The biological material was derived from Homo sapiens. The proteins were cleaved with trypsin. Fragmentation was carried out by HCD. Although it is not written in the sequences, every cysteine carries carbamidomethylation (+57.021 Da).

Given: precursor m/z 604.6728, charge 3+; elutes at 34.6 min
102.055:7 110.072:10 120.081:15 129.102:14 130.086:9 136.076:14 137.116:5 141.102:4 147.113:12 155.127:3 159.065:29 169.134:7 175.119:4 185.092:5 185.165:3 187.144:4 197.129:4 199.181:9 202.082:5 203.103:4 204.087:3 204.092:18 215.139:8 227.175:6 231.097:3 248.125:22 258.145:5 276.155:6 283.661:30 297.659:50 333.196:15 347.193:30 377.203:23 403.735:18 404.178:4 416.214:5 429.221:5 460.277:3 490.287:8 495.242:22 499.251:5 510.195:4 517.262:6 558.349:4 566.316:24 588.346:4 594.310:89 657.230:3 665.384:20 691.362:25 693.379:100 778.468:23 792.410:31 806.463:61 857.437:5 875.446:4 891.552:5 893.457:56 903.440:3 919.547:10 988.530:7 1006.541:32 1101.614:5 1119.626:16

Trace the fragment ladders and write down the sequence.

In neutral form, the 3+ precursor at m/z 604.6728 has a mass of 1810.997 Da.

Series: y; read from: C-terminus; start: water plus a proton (19.018):
y1 147.113: +128.095 = K
y2 276.155: +129.042 = E
y3 377.203: +101.048 = T
y4 490.287: +113.084 = L/I
y6 691.362: +201.075 = possibly N + S (order not shown)
y7 792.410: +101.048 = T
y8 893.457: +101.047 = T
y9 1006.541: +113.084 = L/I
y10 1119.626: +113.085 = L/I
Between the last y ion and the whole peptide (MH+): 692.38 = a gap, left open

From a start of one proton (1.007), the b ions read from the N-terminal end:
b? 495.242: +494.235 = a gap, left open
b? 594.310: +99.068 = V
b? 693.379: +99.069 = V
b? 806.463: +113.084 = L/I
b? 919.547: +113.084 = L/I

From these steps alone: (494.235 Da)VVLLTT(201.075 Da)LTEK. Each L may be isoleucine.

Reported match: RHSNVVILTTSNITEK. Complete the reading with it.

The gap of 494.235 is RHSN, calculated 494.235.
The gap of 201.075 is SN, calculated 201.075.
Whole peptide: calculated 1810.990 Da, measured 1810.997.

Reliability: almost certain
Marked peaks: 147.113 is y1, 276.155 is y2, 377.203 is y3, 490.287 is y4, 691.362 is y6, 792.410 is y7, 893.457 is y8, 1006.541 is y9, 1119.626 is y10, 495.242 is b4, 248.125 is b4 2+, 594.310 is b5, 297.659 is b5 2+, 693.379 is b6, 347.193 is b6 2+, 806.463 is b7, 403.735 is b7 2+, 919.547 is b8, 460.277 is b8 2+, 129.102 is y1-H2O, 130.086 is y1-NH3, 258.145 is y2-H2O, 875.446 is y8-H2O, 988.530 is y9-H2O, 1101.614 is y10-H2O, 566.316 is a5, 665.384 is a6, 778.468 is a7, 891.552 is a8, 185.092 is int TT-H2O, 187.144 is int LT-CO, 197.129 is int LT-H2O, 199.181 is int IL-CO, 202.082 is int SN, 203.103 is int TT, 215.139 is int LT, 227.175 is int IL, 231.097 is int TE, 404.178 is int TTSN, 416.214 is int TSNI, 102.055 is immonium E, 110.072 is immonium H